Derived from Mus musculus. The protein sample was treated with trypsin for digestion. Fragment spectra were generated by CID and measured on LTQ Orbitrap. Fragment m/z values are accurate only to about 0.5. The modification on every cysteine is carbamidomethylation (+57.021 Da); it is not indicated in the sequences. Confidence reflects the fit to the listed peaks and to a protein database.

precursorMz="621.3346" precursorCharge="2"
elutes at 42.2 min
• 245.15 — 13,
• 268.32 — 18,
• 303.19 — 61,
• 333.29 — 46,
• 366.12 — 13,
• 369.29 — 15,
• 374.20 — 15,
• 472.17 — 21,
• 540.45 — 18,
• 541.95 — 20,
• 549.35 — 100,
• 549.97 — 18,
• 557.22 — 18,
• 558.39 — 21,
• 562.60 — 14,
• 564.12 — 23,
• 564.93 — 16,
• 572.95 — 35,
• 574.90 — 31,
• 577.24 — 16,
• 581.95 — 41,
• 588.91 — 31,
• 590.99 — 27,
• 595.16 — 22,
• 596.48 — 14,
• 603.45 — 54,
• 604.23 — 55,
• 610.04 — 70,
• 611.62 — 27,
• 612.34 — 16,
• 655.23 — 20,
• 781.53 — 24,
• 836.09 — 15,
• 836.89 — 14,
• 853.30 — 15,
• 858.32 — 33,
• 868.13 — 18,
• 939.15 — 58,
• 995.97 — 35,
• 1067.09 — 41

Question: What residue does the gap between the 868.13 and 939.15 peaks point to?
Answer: The difference is 71.02, which corresponds to alanine (A), residue mass 71.04.

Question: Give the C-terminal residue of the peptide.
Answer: R, arginine.

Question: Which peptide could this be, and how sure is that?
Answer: [Carbamyl]-TPAASAVNLAGAR (fairly confident)

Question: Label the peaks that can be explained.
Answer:
y3: 303.19
y9: 858.32
y12 2+: 549.35
b6: 541.95
b9: 868.13
b10: 939.15
b12: 1067.09
p-H2O 2+: 612.34

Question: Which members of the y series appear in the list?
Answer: y3, y9 and y12.

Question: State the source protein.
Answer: Serine/arginine repetitive matrix protein 2 (Srrm2, Q8BTI8), residues 2241 to 2253.